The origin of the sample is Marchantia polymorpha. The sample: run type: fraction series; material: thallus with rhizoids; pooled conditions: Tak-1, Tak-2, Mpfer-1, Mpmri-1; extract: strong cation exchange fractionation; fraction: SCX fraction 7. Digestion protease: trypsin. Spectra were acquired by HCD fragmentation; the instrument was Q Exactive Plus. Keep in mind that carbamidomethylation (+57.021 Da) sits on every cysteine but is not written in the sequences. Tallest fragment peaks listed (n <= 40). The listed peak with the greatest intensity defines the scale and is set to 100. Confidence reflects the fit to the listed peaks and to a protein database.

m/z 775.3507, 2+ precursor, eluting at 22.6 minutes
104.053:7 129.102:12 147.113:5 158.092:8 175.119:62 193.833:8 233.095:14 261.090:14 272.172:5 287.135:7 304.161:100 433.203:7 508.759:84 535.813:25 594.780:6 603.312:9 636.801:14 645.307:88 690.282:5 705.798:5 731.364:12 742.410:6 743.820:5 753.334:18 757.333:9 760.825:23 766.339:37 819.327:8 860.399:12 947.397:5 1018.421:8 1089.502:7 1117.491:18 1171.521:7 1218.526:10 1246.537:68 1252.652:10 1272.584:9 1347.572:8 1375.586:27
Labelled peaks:
y1 175.119
y2 304.161
y3 433.203
y5 603.312
y6 731.364
y7 860.399
y8++ 508.759
y10++ 594.780
y11++ 645.307
b2 261.090
b6 690.282
b7 819.327
b8 947.397
b9 1018.421
b10 1117.491
b11 1246.537
b12 1375.586
y1-NH3 158.092
y2-NH3 287.135
y10-NH3 1171.521
y11-NH3 1272.584
y11-NH3++ 636.801
a2 233.095
a10 1089.502
a12 1347.572
precursor-H2O++ 766.339
immonium M 104.053
Ranked matches:
1) METGDREQAVEER 99%
Modified residues: none; Formula: C60H100N20O26S; Monoisotopic mass: 1548.6838 Da; Matched intensity: 82%; Backbone bonds with an ion: 10 of 12; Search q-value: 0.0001; Source protein: Uncharacterized protein (AXG93_1712s1150, A0A176VYW6); Position in protein: 255-267; Measured neutral mass: 1548.687 Da; Residues the ladder does not order: M1-E2, G4-D5